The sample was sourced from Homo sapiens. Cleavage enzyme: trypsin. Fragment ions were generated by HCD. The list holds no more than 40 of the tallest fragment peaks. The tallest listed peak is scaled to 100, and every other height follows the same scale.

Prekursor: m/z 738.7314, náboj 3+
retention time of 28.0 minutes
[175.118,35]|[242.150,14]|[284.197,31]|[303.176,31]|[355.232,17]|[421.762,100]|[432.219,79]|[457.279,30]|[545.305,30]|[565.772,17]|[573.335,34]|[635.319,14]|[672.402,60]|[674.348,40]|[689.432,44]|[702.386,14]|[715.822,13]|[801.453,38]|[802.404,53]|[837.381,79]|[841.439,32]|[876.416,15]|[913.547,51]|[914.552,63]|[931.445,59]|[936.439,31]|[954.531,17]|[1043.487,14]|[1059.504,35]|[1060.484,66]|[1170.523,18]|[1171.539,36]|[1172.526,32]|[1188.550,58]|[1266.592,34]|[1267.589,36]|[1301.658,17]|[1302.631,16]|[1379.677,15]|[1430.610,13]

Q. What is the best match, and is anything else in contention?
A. [+42.0106]-LKNAFVKALQQEQEIEQR
Certainty: 95%

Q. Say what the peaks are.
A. y1 = 175.118 | b2 = 284.197 | y2 = 303.176 | y3 = 432.219 | y4 = 545.305 | y5 = 674.348 | y6 = 802.404 | b8 = 914.552 | y7 = 931.445 | y8 = 1059.504 | y9-17 = 1170.523